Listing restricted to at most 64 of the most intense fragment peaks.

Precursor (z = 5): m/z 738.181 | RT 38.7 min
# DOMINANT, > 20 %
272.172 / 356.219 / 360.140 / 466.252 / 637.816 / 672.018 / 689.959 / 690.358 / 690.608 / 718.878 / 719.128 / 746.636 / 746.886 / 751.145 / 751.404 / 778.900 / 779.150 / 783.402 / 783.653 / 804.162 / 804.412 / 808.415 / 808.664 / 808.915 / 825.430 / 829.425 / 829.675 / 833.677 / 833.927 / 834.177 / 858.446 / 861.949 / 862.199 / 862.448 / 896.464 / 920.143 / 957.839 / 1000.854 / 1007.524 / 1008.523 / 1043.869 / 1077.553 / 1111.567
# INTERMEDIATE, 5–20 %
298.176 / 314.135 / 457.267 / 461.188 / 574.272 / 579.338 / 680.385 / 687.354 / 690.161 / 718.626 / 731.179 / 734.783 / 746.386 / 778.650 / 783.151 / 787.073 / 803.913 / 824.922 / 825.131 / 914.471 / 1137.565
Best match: LEITTEELANTIHAHPTLSEIVHEGAEATLGHPR (almost certain)
Molecular formula: C160H256N46O54; Theoretical neutral mass: 3685.8700 Da; Bond coverage: 19 of 33; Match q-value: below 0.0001; Neutral mass: 3685.869 Da
Peak annotations:
* 272.172 = y2
* 356.219 = b3
* 360.140 = internal TEE
* 457.267 = b4
* 461.188 = internal TTEE
* 466.252 = y4
* 579.338 = y5
* 637.816 = y12^2
* 672.018 = y19^3
* 680.385 = y6
* 687.354 = b6
* 734.783 = p-NH3^5
* 787.073 = y22^3
* 808.415 = y15^2
* 808.915 = y15^2 M+1
* 858.446 = y24^3
* 862.448 = y8-H2O
* 896.464 = y25^3
* 920.143 = y26^3
* 957.839 = y27^3
* 1000.854 = y28^3
* 1007.524 = y19^2
* 1008.523 = y10
* 1043.869 = y29^3
* 1077.553 = y30^3
* 1111.567 = y21^2
* 1137.565 = y11

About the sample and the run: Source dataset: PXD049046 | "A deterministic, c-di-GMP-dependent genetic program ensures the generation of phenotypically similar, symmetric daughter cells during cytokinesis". Sample from Myxococcus xanthus. Sample conditions: material: cells; treatment: biotin 100 µM and cephalexin 35 µg/ml; time: 4 h; medium: 1% CTT liquid medium; extract: streptavidin enrichment of biotinylated proteins, on-bead tryptic digest. The digesting enzyme was trypsin. MS/MS on Orbitrap Exploris 480, fragmentation by HCD.